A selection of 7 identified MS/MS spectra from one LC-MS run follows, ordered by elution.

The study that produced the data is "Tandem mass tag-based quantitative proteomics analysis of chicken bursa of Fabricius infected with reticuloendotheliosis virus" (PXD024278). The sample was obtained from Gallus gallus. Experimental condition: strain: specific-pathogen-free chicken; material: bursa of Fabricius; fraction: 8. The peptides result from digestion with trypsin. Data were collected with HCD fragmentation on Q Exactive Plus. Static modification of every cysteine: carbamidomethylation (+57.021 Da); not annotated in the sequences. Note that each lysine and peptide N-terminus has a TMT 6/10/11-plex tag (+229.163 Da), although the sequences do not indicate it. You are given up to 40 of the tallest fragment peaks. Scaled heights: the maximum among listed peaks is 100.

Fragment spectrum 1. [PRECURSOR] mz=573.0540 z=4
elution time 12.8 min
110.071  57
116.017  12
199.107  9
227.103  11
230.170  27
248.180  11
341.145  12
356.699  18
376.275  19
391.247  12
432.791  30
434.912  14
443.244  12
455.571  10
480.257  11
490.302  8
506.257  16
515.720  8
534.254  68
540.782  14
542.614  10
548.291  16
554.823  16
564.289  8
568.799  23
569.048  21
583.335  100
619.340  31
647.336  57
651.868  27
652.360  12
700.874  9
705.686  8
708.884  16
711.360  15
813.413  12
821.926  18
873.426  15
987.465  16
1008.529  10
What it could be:
- SGCIPENHGEDMKK (very strong)
Marked peaks:
| m/z | ion |
|---|---|
| 110.071 | immonium H |
| 199.107 | PE-CO internal |
| 227.103 | PE internal |
| 230.170 | whole tag |
| 341.145 | PEN internal |
| 376.275 | y1 |
| 432.791 | y3^2 |
| 434.912 | y7^3 |
| 490.302 | y4^2 |
| 506.257 | a3 |
| 534.254 | b3 |
| 548.291 | y10^3 |
| 554.823 | y5^2 |
| 568.799 | precursor-NH3^4 |
| 569.048 | precursor-NH3^4 13C |
| 583.335 | y6^2 |
| 619.340 | a4 |
| 647.336 | b4 |
| 651.868 | y7^2 |
| 708.884 | y8^2 |
| 813.413 | y10-NH3^2 |
| 821.926 | y10^2 |
| 873.426 | b6 |
| 987.465 | b7 |

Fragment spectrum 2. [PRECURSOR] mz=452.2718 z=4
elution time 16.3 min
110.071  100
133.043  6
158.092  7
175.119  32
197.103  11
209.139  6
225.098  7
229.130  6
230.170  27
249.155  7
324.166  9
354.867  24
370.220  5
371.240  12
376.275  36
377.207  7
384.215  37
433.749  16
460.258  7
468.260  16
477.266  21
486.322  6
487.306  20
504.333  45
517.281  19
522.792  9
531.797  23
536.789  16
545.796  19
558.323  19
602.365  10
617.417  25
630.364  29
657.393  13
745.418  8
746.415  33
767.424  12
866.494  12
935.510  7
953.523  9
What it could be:
- TEGLHVSHVLQK (very strong)
Marked peaks:
| m/z | ion |
|---|---|
| 110.071 | immonium H |
| 197.103 | SH-CO internal |
| 225.098 | SH internal |
| 230.170 | whole tag |
| 324.166 | HVS internal |
| 376.275 | y1 |
| 384.215 | b5^2 |
| 433.749 | b6^2 |
| 460.258 | b2 |
| 468.260 | b7-H2O^2 |
| 477.266 | b7^2 |
| 486.322 | y2-H2O |
| 487.306 | y2-NH3 |
| 504.333 | y2 |
| 517.281 | b3 |
| 536.789 | b8-H2O^2 |
| 545.796 | b8^2 |
| 602.365 | a4 |
| 617.417 | y3 |
| 630.364 | b4 |
| 767.424 | b5 |
| 866.494 | b6 |
| 935.510 | b7-H2O |
| 953.523 | b7 |

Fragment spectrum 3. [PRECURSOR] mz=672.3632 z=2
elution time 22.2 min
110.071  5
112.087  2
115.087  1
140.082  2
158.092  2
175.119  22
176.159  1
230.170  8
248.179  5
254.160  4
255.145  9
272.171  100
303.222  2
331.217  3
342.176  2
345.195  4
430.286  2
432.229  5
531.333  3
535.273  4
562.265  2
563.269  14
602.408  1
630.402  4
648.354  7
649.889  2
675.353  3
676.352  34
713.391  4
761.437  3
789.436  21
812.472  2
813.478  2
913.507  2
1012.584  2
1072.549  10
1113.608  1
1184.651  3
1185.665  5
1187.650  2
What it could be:
- DSMLIPADPR (very strong)
Marked peaks:
| m/z | ion |
|---|---|
| 112.087 | immonium R-NH3 |
| 158.092 | y1-NH3 |
| 175.119 | y1 |
| 230.170 | whole tag |
| 254.160 | y2-H2O |
| 255.145 | y2-NH3 |
| 272.171 | y2 |
| 345.195 | b1 |
| 432.229 | b2 |
| 535.273 | a3 |
| 563.269 | b3 |
| 648.354 | a4 |
| 676.352 | b4 |
| 761.437 | a5 |
| 789.436 | b5 |
| 1072.549 | b8 |
Probable co-eluting peptide: TVTVPGLSPSR, charge 2, m/z 671.90; its peaks: b2 430.286, b3 531.333, b4 630.402, y7 713.391, y9 913.507

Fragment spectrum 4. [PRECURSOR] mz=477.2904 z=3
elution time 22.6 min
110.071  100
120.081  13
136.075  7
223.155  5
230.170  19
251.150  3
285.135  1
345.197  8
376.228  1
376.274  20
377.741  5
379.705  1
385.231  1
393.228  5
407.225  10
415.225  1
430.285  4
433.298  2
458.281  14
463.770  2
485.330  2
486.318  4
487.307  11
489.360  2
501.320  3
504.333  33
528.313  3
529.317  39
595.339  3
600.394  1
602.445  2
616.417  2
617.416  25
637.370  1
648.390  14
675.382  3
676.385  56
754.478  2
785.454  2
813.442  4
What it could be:
- DIAFHLQK (very strong)
Marked peaks:
| m/z | ion |
|---|---|
| 110.071 | immonium H |
| 120.081 | immonium F |
| 223.155 | HL-CO internal |
| 230.170 | whole tag |
| 251.150 | HL internal |
| 285.135 | FH internal |
| 345.197 | b1 |
| 376.274 | y1 |
| 377.741 | y4^2 |
| 407.225 | b5^2 |
| 430.285 | a2 |
| 458.281 | b2 |
| 463.770 | b6^2 |
| 487.307 | y2-NH3 |
| 501.320 | a3 |
| 504.333 | y2 |
| 529.317 | b3 |
| 600.394 | y3-NH3 |
| 617.416 | y3 |
| 648.390 | a4 |
| 676.385 | b4 |
| 754.478 | y4 |
| 785.454 | a5 |
| 813.442 | b5 |

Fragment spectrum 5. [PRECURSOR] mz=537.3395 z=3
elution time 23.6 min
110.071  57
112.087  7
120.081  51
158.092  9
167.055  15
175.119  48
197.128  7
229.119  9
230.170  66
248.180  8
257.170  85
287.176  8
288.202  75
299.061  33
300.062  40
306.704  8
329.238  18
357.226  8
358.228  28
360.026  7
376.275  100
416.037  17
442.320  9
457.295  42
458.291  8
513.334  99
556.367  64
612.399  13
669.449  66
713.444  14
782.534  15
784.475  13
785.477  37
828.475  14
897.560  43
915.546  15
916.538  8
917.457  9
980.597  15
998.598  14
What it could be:
- QVVLLDTVHK (very strong)
Marked peaks:
| m/z | ion |
|---|---|
| 110.071 | immonium H |
| 229.119 | LD internal |
| 230.170 | whole tag |
| 257.170 | y2^2 |
| 306.704 | y3^2 |
| 357.226 | y4^2 |
| 358.228 | b1 |
| 376.275 | y1 |
| 457.295 | b2 |
| 513.334 | y2 |
| 556.367 | b3 |
| 612.399 | y3 |
| 669.449 | b4 |
| 713.444 | y4 |
| 782.534 | b5 |
| 828.475 | y5 |
| 897.560 | b6 |
| 980.597 | b7-H2O |
| 998.598 | b7 |

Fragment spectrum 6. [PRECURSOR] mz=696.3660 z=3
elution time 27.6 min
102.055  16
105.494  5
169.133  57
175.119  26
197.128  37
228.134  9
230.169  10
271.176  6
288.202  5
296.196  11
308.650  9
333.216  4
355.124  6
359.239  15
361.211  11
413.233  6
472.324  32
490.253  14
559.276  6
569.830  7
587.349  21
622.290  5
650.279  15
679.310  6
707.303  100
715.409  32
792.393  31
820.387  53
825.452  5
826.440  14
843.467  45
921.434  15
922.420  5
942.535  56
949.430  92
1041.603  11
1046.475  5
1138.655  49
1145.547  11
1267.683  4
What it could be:
- MECGLEPVVQQDIAIR (very strong)
Marked peaks:
| m/z | ion |
|---|---|
| 102.055 | immonium E |
| 169.133 | PV-CO internal |
| 175.119 | y1 |
| 197.128 | PV internal |
| 228.134 | VQ internal |
| 230.169 | whole tag |
| 271.176 | y2-NH3 |
| 288.202 | y2 |
| 296.196 | PVV internal |
| 333.216 | a1 |
| 359.239 | y3 |
| 361.211 | b1 |
| 413.233 | y7-H2O^2 |
| 472.324 | y4 |
| 490.253 | b2 |
| 569.830 | y10^2 |
| 587.349 | y5 |
| 622.290 | a3 |
| 650.279 | b3 |
| 679.310 | a4 |
| 707.303 | b4 |
| 715.409 | y6 |
| 792.393 | a5 |
| 820.387 | b5 |
| 825.452 | y7-H2O |
| 826.440 | y7-NH3 |
| 843.467 | y7 |
| 921.434 | a6 |
| 942.535 | y8 |
| 949.430 | b6 |
| 1041.603 | y9 |
| 1046.475 | b7 |
| 1138.655 | y10 |
| 1145.547 | b8 |

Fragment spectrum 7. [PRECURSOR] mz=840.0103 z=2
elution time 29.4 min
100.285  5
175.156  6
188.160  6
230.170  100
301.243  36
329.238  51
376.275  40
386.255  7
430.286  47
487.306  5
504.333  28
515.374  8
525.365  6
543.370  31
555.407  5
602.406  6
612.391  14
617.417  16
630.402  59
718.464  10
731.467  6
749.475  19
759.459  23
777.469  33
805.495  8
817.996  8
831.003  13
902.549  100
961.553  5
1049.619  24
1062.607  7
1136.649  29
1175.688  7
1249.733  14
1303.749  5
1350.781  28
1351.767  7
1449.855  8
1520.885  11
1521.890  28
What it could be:
- VTLSFPSTLQK (very strong)
Marked peaks:
| m/z | ion |
|---|---|
| 230.170 | whole tag |
| 301.243 | a1 |
| 329.238 | b1 |
| 376.275 | y1 |
| 430.286 | b2 |
| 487.306 | y2-NH3 |
| 504.333 | y2 |
| 515.374 | a3 |
| 525.365 | b3-H2O |
| 543.370 | b3 |
| 602.406 | a4 |
| 612.391 | b4-H2O |
| 617.417 | y3 |
| 630.402 | b4 |
| 718.464 | y4 |
| 749.475 | a5 |
| 759.459 | b5-H2O |
| 777.469 | b5 |
| 805.495 | y5 |
| 831.003 | precursor-H2O^2 |
| 902.549 | y6 |
| 961.553 | b7 |
| 1049.619 | y7 |
| 1062.607 | b8 |
| 1136.649 | y8 |
| 1175.688 | b9 |
| 1249.733 | y9 |
| 1303.749 | b10 |
| 1350.781 | y10 |